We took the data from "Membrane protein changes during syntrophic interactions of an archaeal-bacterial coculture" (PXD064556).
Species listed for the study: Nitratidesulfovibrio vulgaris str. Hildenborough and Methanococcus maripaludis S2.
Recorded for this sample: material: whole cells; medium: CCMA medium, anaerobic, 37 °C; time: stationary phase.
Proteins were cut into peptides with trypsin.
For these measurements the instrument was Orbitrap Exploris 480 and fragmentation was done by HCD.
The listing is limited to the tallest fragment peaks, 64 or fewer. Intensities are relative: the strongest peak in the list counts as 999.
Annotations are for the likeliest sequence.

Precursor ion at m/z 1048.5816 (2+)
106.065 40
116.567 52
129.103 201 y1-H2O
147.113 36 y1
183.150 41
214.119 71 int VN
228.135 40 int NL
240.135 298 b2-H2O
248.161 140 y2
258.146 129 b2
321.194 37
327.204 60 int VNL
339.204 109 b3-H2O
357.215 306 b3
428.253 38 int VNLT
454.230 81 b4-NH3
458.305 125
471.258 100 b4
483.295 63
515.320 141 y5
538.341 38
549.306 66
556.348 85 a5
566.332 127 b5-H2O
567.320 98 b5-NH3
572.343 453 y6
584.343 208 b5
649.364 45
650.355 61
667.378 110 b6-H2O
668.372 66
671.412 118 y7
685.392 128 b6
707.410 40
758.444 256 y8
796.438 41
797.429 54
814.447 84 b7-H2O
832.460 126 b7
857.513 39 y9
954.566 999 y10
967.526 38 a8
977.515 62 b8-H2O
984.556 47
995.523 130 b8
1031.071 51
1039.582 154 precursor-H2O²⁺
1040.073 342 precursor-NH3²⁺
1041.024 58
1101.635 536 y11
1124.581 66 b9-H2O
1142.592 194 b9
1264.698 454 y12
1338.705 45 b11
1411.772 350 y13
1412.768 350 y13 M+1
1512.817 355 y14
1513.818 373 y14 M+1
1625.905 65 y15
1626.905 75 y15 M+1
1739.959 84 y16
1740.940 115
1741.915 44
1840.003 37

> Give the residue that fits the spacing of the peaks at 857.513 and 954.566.
The gap amounts to 97.053; the matching residue is proline (P) at residue mass 97.053.

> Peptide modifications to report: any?
No modifications to list.

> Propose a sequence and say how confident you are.
EKVNLTFYFPVSVGGPITK
Chance of being right: 99%
Could also be: none